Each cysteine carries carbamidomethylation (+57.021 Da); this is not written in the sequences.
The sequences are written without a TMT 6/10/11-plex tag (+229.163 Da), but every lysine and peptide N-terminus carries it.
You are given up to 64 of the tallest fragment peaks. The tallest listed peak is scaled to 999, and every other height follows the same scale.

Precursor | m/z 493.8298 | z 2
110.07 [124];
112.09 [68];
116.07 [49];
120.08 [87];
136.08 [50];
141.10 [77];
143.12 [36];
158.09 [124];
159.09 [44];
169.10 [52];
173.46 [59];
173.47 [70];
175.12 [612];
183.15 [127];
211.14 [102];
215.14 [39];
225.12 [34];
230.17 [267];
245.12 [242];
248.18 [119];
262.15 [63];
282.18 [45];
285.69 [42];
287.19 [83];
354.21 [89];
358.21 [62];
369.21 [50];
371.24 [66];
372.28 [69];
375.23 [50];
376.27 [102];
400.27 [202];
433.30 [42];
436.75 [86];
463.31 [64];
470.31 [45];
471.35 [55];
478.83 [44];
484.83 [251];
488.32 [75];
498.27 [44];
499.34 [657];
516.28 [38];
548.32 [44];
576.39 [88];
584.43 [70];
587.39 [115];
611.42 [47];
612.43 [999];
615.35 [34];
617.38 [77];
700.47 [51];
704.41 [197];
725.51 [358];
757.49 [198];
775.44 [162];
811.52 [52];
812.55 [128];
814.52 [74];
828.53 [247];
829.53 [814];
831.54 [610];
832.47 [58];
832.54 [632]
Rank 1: GLVIISR, 0.99
Modifications: only the fixed ones; Formula: C42[13C]4H84N11[15N]O11; Calculated monoisotopic mass: 985.6487 Da; Mass error: -3.7 ppm; Bonds covered: 6 of 6; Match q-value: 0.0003; From protein: Pro-apoptotic serine protease NMA111 (CTHT_0039280, G0S3Y1); Organism: Chaetomium thermophilum; Residues whose order the peaks leave open: none
Fragment ions:
110.07 [124] "?";
112.09 [68] "Imm-R-NH3";
116.07 [49] "?";
120.08 [87] "?";
136.08 [50] "?";
141.10 [77] "?";
143.12 [36] "?";
158.09 [124] "y1-NH3";
159.09 [44] "?";
169.10 [52] "?";
173.46 [59] "?";
173.47 [70] "?";
175.12 [612] "y1";
183.15 [127] "?";
211.14 [102] "?";
215.14 [39] "?";
225.12 [34] "?";
230.17 [267] "whole tag";
245.12 [242] "y2-NH3";
248.18 [119] "?";
262.15 [63] "y2";
282.18 [45] "?";
285.69 [42] "?";
287.19 [83] "b1";
354.21 [89] "?";
358.21 [62] "y3-NH3";
369.21 [50] "?";
371.24 [66] "?";
372.28 [69] "a2";
375.23 [50] "y3";
376.27 [102] "?";
400.27 [202] "b2";
433.30 [42] "?";
436.75 [86] "?";
463.31 [64] "?";
470.31 [45] "y4-H2O";
471.35 [55] "a3";
478.83 [44] "?";
484.83 [251] "parent-H2O^2";
488.32 [75] "y4";
498.27 [44] "?";
499.34 [657] "b3";
516.28 [38] "?";
548.32 [44] "?";
576.39 [88] "?";
584.43 [70] "a4";
587.39 [115] "y5";
611.42 [47] "?";
612.43 [999] "b4";
615.35 [34] "?";
617.38 [77] "?";
700.47 [51] "y6";
704.41 [197] "?";
725.51 [358] "b5";
757.49 [198] "?";
775.44 [162] "?";
811.52 [52] "?";
812.55 [128] "b6";
814.52 [74] "?";
828.53 [247] "?";
829.53 [814] "?";
831.54 [610] "?";
832.47 [58] "?";
832.54 [632] "?"

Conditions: Sample: Thermochaetoides thermophila. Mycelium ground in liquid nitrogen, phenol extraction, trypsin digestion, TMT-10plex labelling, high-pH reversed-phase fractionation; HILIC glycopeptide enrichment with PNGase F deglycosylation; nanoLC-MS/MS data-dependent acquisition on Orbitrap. Conditions of this sample: strain: CGMCC 3.17990; material: mycelium; medium: CCM medium; time: 3 days growth; temperature: 30, 50 and 55 °C mixed in one TMT set; fraction: 17. Proteins were cut into peptides with trypsin. Acquisition details: instrument Q Exactive Plus, fragmentation HCD.